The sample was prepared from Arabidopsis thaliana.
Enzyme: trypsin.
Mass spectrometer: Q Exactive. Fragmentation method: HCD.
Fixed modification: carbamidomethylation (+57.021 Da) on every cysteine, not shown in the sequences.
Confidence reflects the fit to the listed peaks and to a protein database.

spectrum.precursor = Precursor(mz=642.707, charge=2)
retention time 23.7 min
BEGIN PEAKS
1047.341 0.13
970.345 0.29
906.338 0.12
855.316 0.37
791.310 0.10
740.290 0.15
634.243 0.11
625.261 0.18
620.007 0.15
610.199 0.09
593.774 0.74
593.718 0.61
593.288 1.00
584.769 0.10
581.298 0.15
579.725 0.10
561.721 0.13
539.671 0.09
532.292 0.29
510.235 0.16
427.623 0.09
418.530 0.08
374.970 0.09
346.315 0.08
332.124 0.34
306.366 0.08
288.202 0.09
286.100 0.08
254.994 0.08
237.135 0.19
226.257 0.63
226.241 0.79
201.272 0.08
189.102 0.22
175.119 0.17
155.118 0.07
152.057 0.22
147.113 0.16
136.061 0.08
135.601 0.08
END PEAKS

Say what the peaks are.
y1 +R at 175.119 | y4 +STM(ox) at 510.235 | y5 +D at 625.261 | y6 +D at 740.290 | y7 +D at 855.316 | y8 +D at 970.345 | b3-H3PO4 at 332.124 | p-H3PO4 2+ at 593.718

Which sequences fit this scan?
S(ph)FDDDDSTM(ox)R
Chance of being right: 99%
Other candidates: none found